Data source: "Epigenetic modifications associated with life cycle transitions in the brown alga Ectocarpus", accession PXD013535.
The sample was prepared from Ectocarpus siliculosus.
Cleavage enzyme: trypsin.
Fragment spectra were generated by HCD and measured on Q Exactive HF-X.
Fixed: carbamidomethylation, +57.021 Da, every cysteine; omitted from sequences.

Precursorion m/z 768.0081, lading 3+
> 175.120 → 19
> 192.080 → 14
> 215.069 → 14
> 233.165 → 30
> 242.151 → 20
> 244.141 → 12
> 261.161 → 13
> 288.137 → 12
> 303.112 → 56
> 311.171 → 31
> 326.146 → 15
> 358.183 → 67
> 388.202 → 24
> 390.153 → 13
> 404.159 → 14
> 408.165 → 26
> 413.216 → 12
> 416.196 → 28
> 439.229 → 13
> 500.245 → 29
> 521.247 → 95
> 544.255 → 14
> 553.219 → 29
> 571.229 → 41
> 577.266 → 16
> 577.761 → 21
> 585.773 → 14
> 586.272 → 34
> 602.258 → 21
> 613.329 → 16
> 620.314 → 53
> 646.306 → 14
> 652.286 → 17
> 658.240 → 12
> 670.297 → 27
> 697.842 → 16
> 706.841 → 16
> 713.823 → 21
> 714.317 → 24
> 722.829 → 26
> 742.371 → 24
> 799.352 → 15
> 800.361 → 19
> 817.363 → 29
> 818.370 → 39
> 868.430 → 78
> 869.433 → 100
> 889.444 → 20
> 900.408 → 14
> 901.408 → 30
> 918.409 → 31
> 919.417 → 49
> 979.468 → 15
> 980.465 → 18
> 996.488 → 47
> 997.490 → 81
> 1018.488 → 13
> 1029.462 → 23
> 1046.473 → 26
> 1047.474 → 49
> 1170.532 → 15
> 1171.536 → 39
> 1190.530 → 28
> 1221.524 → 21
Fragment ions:
233.17 a2
817.36 b7-H2O
500.25 y4
1190.53 y10
742.37 y6
889.44 y7
613.33 y5
1018.49 y8
261.16 b2
413.22 y3
Leading candidate: LFQGQM(ox)NGGYGDEFELSHEK, fairly high
Modifications: oxidation on M6; Molecular formula: C100H144N26O35S; Precursor mass error: +0.7 ppm; Backbone bonds with an ion: 8 of 19; Source protein: alkaline phosphatase (Esi_0002_0097, D7FQ12)